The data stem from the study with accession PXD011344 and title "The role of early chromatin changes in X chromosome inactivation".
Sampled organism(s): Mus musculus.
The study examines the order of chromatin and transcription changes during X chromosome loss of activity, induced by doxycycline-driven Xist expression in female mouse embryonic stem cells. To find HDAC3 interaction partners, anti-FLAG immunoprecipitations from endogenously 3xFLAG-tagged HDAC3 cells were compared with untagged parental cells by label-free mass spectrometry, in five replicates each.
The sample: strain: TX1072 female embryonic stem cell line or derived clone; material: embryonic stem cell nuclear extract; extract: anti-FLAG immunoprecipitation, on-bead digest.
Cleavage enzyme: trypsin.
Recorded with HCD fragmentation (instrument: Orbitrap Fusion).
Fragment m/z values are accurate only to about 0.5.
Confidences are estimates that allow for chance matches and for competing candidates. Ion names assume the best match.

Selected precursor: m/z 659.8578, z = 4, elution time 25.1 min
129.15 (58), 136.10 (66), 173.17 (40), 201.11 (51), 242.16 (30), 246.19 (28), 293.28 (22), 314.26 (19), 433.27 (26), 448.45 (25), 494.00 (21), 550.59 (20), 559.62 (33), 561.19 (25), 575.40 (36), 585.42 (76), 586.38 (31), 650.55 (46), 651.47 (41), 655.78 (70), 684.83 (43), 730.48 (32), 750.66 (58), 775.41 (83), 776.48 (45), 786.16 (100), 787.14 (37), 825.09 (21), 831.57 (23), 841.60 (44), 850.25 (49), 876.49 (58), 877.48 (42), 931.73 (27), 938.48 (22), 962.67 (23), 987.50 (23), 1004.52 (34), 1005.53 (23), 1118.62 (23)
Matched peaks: 129.15 (a1), 136.10 (imm Y), 242.16 (a2), 246.19 (y2), 293.28 (y5++), 575.40 (b5), 585.42 (y5), 586.38 (y5 13C), 655.78 (p-H2O++++), 684.83 (b17+++), 750.66 (y12++), 775.41 (b7), 776.48 (b7 13C), 786.16 (y13++), 841.60 (y7), 850.25 (y14++), 931.73 (y15++), 938.48 (b8), 962.67 (b16++), 987.50 (y16-NH3++ or y16-H2O++)
First choice: RLGTFAEYQASWKEQKKPLEAR (good)
PTMs: none; Matched intensity: 59%; Bonds covered: 9 of 21; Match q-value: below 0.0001; Source protein: Protein Shroom2 (Shroom2, A2ALU4); Species: Mus musculus; Precursor neutral mass: 2635.402 Da